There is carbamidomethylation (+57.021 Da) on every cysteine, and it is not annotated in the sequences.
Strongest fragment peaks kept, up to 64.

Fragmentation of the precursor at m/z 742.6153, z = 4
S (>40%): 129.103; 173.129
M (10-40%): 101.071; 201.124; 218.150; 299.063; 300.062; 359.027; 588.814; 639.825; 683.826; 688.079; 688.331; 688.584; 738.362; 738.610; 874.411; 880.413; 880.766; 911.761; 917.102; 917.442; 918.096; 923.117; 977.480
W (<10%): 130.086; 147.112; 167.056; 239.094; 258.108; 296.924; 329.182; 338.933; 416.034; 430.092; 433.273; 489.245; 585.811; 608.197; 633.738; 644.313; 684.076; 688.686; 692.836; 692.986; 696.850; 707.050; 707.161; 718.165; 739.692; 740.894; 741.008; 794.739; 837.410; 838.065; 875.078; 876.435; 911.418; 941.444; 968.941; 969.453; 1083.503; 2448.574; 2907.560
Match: TVQEESKTKTGQEESEAKTGQEESKAK, 0.90
Modifications: none; Chemical formula: C120H203N35O52; Precursor error: +0.2 ppm; Intensity explained: 54%; Organism: Homo sapiens; Neutral mass: 2966.432 Da
Assigned peaks: 101.071 (imm Q); 129.103 (y1-H2O); 130.086 (y1-NH3); 147.112 (y1); 173.129 (a2); 201.124 (b2); 218.150 (y2); 258.108 (internal QE); 329.182 (b3); 433.273 (y4); 489.245 (y9 2+); 588.814 (y11 2+); 688.331 (y13-NH3 2+); 696.850 (y13 2+); 738.362 (prec-NH3 4+); 738.610 (prec-NH3 4+ isotope); 837.410 (y23 3+); 876.435 (y8); 880.413 (y24 3+); 917.442 (b25 3+); 923.117 (y25 3+); 968.941 (y18 2+); 977.480 (y9)

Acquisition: This sample is of Homo sapiens origin. Experimental condition: material: ejaculated spermatozoa. Digestion was done with trypsin. Fragmentation was carried out by HCD.